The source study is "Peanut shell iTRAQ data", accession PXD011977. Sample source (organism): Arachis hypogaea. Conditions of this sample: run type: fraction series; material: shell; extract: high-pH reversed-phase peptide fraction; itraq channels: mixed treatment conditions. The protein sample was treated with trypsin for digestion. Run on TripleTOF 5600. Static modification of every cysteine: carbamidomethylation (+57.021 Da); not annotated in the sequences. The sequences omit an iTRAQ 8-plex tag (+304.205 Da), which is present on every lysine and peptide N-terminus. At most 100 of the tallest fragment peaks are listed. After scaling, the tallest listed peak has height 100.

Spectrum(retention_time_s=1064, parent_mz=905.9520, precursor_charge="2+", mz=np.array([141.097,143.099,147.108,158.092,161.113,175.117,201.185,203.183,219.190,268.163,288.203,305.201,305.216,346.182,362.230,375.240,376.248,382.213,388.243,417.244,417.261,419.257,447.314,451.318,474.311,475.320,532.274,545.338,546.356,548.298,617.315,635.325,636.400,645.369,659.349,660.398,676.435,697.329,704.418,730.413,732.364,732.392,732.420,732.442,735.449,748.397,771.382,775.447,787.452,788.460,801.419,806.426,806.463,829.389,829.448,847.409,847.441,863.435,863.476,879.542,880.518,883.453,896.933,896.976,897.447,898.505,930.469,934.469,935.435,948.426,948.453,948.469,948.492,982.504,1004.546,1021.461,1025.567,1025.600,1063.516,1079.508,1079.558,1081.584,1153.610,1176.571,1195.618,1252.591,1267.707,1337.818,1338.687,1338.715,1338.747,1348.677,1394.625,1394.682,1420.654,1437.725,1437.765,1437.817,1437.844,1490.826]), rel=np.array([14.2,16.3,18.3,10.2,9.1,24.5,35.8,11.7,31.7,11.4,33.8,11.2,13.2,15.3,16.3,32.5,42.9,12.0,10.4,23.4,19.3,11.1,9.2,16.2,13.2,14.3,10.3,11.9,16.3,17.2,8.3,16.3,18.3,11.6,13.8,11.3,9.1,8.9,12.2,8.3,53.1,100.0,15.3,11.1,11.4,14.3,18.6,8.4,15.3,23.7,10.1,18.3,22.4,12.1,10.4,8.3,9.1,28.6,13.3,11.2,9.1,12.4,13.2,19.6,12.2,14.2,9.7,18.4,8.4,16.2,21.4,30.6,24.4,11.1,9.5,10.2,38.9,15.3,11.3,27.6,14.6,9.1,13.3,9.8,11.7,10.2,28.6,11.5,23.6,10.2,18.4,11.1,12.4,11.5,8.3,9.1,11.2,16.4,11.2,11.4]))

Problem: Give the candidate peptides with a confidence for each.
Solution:
1. GGESIDTN[Deamidated]SLDELR: high

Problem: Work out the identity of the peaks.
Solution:
158.092 y1-17
175.117 y1
288.203 y2
362.230 b1
417.244 y3
419.257 b2
532.274 y4
548.298 b3
617.315 b4-18
635.325 b4
645.369 y5
730.413 b5-18
732.392 y6
829.389 y7-18
847.409 y7
863.435 b6
896.933 parent-18^2
897.447 parent-17^2
930.469 y8-18
948.469 y8
1079.508 b8
1176.571 y10
1394.682 b11

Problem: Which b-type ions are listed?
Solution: b1, b2, b3, b4, b6, b8 and b11.